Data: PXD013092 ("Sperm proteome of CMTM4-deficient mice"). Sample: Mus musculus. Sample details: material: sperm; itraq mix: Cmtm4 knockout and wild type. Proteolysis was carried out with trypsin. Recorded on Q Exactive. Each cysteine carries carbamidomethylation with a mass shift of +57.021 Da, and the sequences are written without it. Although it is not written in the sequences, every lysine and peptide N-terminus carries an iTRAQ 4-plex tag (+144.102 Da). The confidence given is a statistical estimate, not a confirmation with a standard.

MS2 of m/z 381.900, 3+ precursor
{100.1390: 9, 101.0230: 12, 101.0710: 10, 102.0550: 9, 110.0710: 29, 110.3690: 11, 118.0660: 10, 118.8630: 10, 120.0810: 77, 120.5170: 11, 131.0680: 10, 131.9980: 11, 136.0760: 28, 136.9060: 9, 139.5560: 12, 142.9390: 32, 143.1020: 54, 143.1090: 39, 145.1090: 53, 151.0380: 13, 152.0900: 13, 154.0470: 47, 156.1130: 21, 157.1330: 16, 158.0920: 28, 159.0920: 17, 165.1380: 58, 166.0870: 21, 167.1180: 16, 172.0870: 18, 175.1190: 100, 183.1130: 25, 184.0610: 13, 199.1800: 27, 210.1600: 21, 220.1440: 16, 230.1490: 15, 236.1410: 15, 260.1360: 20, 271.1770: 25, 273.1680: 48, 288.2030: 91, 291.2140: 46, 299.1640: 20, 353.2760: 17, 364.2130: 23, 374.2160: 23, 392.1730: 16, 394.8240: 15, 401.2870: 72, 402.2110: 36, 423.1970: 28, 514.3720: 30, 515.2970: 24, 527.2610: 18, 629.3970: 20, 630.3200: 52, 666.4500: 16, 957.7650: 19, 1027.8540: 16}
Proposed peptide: QELDLLLR
Confidence in the match: very high
Calculated mass: 1142.6781 Da | Explained intensity: 39% | Bond coverage: 7 of 7 | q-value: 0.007 | Precursor neutral mass: 1142.678 Da
Peak identities: 175.1190 is y1, 288.2030 is y2, 401.2870 is y3, 514.3720 is y4, 629.3970 is y5, 273.1680 is b1, 402.2110 is b2, 515.2970 is b3, 630.3200 is b4, 158.0920 is y1-NH3, 271.1770 is y2-NH3, 374.2160 is a2, 101.0710 is imm Q, 102.0550 is imm E, 145.1090 is tag ion